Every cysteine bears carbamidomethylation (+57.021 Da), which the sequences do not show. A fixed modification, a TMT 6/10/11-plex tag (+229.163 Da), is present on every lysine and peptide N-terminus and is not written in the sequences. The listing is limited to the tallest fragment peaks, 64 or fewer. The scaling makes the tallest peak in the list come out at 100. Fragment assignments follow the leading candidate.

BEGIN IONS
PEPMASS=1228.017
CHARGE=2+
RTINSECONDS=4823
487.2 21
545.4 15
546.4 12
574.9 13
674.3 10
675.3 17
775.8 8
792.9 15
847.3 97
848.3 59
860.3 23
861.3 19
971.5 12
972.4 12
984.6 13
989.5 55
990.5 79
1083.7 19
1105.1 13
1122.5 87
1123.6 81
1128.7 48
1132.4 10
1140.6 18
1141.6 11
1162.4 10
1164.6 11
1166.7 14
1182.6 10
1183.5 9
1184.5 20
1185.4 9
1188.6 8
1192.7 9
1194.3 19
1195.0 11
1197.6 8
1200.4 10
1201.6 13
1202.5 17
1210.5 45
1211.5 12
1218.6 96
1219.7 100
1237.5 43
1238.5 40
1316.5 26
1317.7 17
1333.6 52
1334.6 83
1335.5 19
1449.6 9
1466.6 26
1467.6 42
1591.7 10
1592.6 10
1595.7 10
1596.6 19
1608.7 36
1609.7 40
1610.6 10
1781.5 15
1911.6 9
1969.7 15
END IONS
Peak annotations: b2 at 487.2, y4 at 545.4, y5 at 674.3, b4 at 675.3, b6 at 847.3, b6 13C at 848.3, y6 at 860.3, y7-H2O at 971.5, y7-NH3 at 972.4, y7 at 989.5, b8 at 1122.5, y10-NH3 at 1201.6, y10 at 1218.6, b9 at 1237.5, b9 13C at 1238.5, y11-NH3 at 1316.5, y11-NH3 13C at 1317.7, y11 at 1333.6, b12-NH3 at 1449.6, b12 at 1466.6, y13-NH3 at 1591.7, y13-NH3 13C at 1592.6, b13 at 1595.7, y13 at 1608.7, y13 13C at 1609.7
Possible sequences: {"AWSTGDCDN[Deamidated]GGDEWEQEIR": "99%"}
Share of listed intensity explained: 48% | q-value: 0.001 | Neutral mass: 2454.019 Da

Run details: Sample source (organism): Homo sapiens. Experimental condition: material: bronchoalveolar lavage fluid supernatant; mixed groups: active TB pretreatment and end of treatment in one TMT set; extract: albumin and IgG depleted, C18 StageTip fractionated peptides; fraction: fraction 1. The peptides come from proteins digested with trypsin. Tandem mass spectra were obtained on Orbitrap Fusion Lumos by means of CID fragmentation. Expect fragment mass errors of up to 0.5 m/z.